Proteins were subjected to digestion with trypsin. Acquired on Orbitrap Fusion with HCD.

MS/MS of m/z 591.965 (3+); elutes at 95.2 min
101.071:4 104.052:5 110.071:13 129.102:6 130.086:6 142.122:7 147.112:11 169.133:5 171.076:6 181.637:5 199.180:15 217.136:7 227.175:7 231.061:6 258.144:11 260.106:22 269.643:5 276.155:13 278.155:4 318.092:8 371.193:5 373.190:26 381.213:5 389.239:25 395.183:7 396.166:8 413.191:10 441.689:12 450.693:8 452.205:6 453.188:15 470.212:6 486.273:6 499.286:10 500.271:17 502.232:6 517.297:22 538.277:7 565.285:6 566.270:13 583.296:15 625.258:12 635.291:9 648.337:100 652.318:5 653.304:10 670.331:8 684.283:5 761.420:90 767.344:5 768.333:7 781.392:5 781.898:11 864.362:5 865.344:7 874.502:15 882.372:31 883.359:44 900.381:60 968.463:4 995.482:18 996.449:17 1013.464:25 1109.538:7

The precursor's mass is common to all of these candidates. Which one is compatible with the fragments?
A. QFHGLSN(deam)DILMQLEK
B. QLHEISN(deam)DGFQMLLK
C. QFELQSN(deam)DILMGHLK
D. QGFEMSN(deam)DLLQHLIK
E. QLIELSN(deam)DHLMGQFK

The answer is QFHGLSN(deam)DILMQLEK, option A. Matched b and y ions: 15 for A, 1 for B, 1 for C, 1 for D and 1 for E.

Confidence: 98%
Labelled peaks: y1 147.112, y2 276.155, y3 389.239, y4 517.297, y5 648.337, y6 761.420, y6 2+ 381.213, y7 874.502, b3 413.191, b4 470.212, b5 583.296, b6 670.331, b8 900.381, b8 2+ 450.693, b9 1013.464, y1-H2O 129.102, y1-NH3 130.086, y2-H2O 258.144, y4-H2O 499.286, y4-NH3 500.271, b3-H2O 395.183, b3-NH3 396.166, b4-H2O 452.205, b4-NH3 453.188, b5-H2O 565.285, b5-NH3 566.270, b6-H2O 652.318, b6-NH3 653.304, b7-H2O 767.344, b7-NH3 768.333, b8-H2O 882.372, b8-NH3 883.359, b8-H2O 2+ 441.689, a1 101.071, internal-IL-CO 199.180, internal-IL 227.175, internal-N(deam)D 231.061, internal-MQ 260.106, internal-SN(deam)D 318.092, internal-QLE 371.193, internal-LMQ 373.190, internal-ILMQ 486.273, internal-MQLE 502.232, imm. M 104.052, imm. H 110.071